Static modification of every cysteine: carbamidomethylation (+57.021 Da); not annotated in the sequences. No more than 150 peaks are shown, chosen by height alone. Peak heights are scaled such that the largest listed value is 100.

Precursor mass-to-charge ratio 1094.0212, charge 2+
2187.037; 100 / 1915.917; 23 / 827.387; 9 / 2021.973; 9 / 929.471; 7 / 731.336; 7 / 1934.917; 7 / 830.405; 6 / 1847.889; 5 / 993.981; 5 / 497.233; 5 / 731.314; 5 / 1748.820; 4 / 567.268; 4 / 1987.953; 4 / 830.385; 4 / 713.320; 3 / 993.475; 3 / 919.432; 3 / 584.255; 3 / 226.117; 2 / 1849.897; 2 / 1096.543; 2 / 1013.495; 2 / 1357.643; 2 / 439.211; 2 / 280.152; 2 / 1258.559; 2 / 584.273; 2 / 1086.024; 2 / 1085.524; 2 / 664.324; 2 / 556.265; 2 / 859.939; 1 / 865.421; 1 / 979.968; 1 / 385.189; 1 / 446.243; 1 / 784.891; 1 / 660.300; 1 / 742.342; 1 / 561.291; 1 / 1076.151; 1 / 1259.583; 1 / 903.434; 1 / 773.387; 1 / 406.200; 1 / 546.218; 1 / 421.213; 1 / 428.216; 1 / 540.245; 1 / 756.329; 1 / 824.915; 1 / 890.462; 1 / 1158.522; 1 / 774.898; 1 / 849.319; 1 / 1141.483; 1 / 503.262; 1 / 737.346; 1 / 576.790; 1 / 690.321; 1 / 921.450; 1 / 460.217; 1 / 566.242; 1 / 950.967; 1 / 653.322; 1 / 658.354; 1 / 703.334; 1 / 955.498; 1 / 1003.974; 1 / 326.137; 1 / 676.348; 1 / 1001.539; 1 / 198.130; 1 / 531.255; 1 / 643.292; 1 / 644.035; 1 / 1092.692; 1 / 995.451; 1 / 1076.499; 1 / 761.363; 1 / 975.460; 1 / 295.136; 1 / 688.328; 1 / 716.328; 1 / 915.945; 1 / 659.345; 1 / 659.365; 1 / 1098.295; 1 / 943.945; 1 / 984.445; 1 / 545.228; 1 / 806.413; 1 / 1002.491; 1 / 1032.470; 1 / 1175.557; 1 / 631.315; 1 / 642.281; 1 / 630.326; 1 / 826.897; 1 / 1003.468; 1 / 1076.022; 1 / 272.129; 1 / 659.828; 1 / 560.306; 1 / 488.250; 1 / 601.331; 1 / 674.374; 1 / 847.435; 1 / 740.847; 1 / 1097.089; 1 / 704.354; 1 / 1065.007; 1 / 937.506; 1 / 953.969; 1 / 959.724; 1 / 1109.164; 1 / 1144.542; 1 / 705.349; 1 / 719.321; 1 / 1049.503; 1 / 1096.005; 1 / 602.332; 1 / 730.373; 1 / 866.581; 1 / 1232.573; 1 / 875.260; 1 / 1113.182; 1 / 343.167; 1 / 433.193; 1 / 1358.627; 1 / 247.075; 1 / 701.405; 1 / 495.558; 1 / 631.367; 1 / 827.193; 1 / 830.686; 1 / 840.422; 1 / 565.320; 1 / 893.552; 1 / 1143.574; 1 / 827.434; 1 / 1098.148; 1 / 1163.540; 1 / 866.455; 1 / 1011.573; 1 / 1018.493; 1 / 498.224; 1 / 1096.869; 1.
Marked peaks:
226.117 → int(PQ)
247.075 → int(DM)
421.213 → y4-H2O
439.211 → y4
460.217 → int(PQSF)
488.250 → int(PYQV)
497.233 → b5
567.268 → y5
584.273 → b6
658.354 → int(PQSFVV)
703.334 → a7
713.320 → b7-H2O
731.336 → b7
827.387 → y7
830.405 → b8
915.945 → b17-NH3^2+
929.471 → b9
955.498 → y8
993.981 → y18^2+
1002.491 → b19-H2O^2+
1049.503 → y19-H2O^2+
1085.524 → precursor-NH3^2+
1086.024 → precursor-NH3^2+ iso1
1158.522 → b11-NH3
1175.557 → b11
1232.573 → b12
1258.559 → y11
1357.643 → y12
1748.820 → b16
1847.889 → b17
1915.917 → y17
1934.917 → b18
2021.973 → b19
2187.037 → precursor
Leading candidate: AEAPQSFVVDMGKPYQVSSF
Confidence: high, 99%
Elemental formula: C99H147N23O31S; Matched intensity: 66%; Backbone bonds with an ion: 15 of 19; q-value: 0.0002; Neutral mass: 2186.028 Da; Peptide ends: one end was not made by the enzyme

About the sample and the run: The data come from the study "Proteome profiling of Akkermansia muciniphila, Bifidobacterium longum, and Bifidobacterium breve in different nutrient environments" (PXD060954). Species of origin: Akkermansia muciniphila ATCC BAA-835. Cell pellets lysed in 8 M urea, reduced, FASP alkylation and trypsin digestion, C18 ZipTip desalting; nanoElute C18 (25 cm Aurora) separation on a timsTOF Pro in positive DDA-PASEF mode; spectral counting (NSAF) quantification. Recorded for this sample: strain: ATCC BAA-835; treatment: monoculture; medium: BHI base medium; material: cell pellet; time: 24 h. Enzyme: trypsin. What were the spectra measured on? timsTOF Pro.